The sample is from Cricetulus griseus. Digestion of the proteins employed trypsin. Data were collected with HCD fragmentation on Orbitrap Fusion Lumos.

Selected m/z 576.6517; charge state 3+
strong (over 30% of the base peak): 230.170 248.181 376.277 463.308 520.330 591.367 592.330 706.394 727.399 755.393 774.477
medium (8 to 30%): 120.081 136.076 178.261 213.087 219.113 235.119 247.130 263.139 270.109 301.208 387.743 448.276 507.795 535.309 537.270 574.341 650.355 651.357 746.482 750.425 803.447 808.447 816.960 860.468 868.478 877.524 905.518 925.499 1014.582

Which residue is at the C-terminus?
Lysine, K.

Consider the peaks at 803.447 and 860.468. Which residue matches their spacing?
The step is 57.021; glycine (G) has residue mass 57.021 and matches it.

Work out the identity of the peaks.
{"376.28": "y1 +K[TMT6plex]", "463.31": "y2 +S", "591.37": "y3 +Q", "706.39": "y4 +D", "803.45": "y5 +P", "860.47": "y6 +G", "301.21": "b1 +[TMT6plex]-A", "448.28": "b2 +F", "535.31": "b3 +S", "592.33": "b4 +G", "755.39": "b5 +Y", "868.48": "b6 +L", "925.50": "b7 +G", "574.34": "y3-NH3", "727.40": "a5", "213.09": "internal PD", "270.11": "internal GPD", "120.08": "immonium F", "136.08": "immonium Y", "230.17": "whole tag"}

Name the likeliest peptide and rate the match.
[TMT6plex]-AFSGYLGPDQSK[TMT6plex] [99%]